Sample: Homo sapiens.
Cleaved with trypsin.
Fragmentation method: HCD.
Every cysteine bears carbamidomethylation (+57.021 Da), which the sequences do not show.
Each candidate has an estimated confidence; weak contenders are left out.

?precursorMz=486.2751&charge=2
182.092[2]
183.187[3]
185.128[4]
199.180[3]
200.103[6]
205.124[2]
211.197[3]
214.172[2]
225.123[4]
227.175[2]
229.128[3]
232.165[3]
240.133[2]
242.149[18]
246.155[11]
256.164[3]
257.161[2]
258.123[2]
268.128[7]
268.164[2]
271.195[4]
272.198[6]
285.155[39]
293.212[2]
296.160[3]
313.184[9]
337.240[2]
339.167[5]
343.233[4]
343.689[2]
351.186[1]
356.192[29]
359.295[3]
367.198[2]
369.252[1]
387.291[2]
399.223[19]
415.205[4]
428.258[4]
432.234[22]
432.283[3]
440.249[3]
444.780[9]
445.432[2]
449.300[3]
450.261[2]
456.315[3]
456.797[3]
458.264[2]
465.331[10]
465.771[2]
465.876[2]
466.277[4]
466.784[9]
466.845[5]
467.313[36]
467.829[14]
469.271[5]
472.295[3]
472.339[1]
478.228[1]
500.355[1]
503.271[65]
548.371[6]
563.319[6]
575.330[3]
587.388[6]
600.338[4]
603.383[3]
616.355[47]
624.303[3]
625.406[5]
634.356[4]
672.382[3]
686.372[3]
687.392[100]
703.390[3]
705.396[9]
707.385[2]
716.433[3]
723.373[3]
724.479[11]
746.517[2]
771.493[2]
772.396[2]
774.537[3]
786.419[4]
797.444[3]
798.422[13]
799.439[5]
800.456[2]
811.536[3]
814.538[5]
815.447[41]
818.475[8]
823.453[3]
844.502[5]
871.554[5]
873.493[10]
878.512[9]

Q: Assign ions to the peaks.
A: y6 (687.392), y4 (503.271), y5 (616.355), y7 (815.447), b2 (285.155), b3 (356.192), y3 (432.234), y7-NH3 (798.422), y2 (246.155), int(QAI) (313.184), b2-NH3 (268.128), int(QA) (200.103), b3-NH3 (339.167), b4 (469.271), y3-NH3 (415.205), int(AI) (185.128), y2-NH3 (229.128), int(AIA) (256.164), int(AW) (258.123), a2 (257.161)

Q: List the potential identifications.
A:
  (+43.01)-IQAIAWAR 99%

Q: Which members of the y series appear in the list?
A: y2, y3, y4, y5, y6 and y7.

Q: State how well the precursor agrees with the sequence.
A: Theoretical m/z = 486.2747, thus error = +0.8 ppm.